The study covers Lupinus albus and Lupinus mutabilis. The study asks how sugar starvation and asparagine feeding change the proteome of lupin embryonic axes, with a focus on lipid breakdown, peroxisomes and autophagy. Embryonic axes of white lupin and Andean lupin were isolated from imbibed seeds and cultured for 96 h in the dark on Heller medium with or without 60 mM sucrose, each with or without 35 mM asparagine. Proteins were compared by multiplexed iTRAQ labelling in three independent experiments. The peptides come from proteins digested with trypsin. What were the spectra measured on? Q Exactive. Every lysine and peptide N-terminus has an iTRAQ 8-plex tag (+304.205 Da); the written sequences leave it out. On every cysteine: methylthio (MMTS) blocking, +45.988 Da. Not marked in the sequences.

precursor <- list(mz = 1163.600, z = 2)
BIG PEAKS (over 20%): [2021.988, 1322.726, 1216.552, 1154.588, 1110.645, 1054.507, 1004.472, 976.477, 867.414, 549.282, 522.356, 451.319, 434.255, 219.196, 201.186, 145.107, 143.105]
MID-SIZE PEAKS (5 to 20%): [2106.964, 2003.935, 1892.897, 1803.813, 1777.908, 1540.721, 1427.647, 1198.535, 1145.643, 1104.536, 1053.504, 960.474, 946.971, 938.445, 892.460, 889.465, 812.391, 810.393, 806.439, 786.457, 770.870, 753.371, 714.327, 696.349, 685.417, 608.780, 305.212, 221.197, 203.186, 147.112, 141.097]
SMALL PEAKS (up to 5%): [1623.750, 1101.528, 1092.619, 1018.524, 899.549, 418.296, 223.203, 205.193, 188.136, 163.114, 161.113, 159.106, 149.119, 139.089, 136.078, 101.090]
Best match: EDFGGGHPDPNLTYAK
Probability: 99%
PTMs: only the fixed ones
Chemical formula: C90[13C]14H156N26[15N]2O32
Bonds covered: 14 of 15
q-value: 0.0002
Neutral mass: 2325.185 Da
Residues the ladder does not order: P10-N11
Assignments: 305.212 = cleaved tag | 434.255 = b1 | 451.319 = y1 | 522.356 = y2 | 549.282 = b2 | 608.780 = b9^2 | 685.417 = y3 | 696.349 = b3 | 714.327 = b11^2 | 753.371 = b4 | 770.870 = b12^2 | 810.393 = b5 | 812.391 = b13-H2O^2 | 867.414 = b6 | 889.465 = y14^2 | 899.549 = y5 | 938.445 = b15^2 | 946.971 = y15^2 | 976.477 = a7 | 1004.472 = b7 | 1101.528 = b8 | 1110.645 = y7 | 1154.588 = precursor-H2O^2 | 1198.535 = b9-H2O | 1216.552 = b9 | 1322.726 = y9 | 1427.647 = b11 | 1540.721 = b12 | 1777.908 = y14